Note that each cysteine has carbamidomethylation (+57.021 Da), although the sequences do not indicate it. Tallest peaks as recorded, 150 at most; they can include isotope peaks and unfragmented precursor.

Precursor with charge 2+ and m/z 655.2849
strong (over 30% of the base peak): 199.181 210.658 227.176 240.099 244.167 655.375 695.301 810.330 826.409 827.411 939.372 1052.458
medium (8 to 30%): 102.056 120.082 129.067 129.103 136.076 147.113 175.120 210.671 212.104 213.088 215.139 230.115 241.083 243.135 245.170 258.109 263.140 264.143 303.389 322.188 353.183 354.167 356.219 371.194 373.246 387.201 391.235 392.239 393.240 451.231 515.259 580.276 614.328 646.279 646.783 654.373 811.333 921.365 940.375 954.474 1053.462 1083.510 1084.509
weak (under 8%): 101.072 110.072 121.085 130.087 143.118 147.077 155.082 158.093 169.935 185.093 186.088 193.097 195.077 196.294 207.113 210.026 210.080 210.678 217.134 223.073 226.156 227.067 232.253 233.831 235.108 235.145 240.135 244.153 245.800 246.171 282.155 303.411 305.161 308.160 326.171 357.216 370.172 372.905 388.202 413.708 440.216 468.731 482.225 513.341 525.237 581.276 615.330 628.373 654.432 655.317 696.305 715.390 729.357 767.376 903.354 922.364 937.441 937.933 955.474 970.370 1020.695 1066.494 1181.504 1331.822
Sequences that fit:
1. QEIEDDEEFR - 0.99
Formula: C54H80N14O24; Calculated monoisotopic mass: 1308.5470 Da; Error: +6.3 ppm; Backbone bonds with an ion: 9 of 9; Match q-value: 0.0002; From protein: LD06441p (mRpS35, Q9VZX6); Precursor neutral mass: 1308.555 Da; Order taken from the database: none
What each peak is: y7 = 939.372 | y8 = 1052.458 | y6 = 810.330 | b2-H2O = 240.099 | y5 = 695.301 | y7 isotope = 940.375 | y1 = 175.120 | y2 = 322.188 | b2 = 258.109 | precursor-H2O++ = 646.279 | y4 = 580.276 | y8 isotope = 1053.462 | y6 isotope = 811.333 | a2 = 230.115 | y7-H2O = 921.365 | precursor-H2O++ isotope = 646.783 | b2-NH3 = 241.083 | y3 = 451.231 | b3-NH3 = 354.167 | Imm-F = 120.082 | Imm-E = 102.056 | b3-H2O = 353.183 | b3 = 371.194 | y7-H2O isotope = 922.364 | y1-NH3 = 158.093 | a1 = 101.072 | y5 isotope = 696.305 | y9 = 1181.504 | y4 isotope = 581.276 | y2-NH3 = 305.161 | b8-H2O = 970.370 | b4-H2O = 482.225 | Imm-F isotope = 121.085
Likely co-fragmented peptide: LLEQPDVQPDR (2+), giving b2 = 227.176 | b3 = 356.219 | y3 = 387.201 | y4 = 515.259 | y5 = 614.328 | y6 = 729.357 | y7 = 826.409 | y8 = 954.474 | y9 = 1083.510

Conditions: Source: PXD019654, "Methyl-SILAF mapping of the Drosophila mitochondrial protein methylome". This one is from Drosophila melanogaster. Proteolytic enzyme: trypsin. Acquired with HCD fragmentation.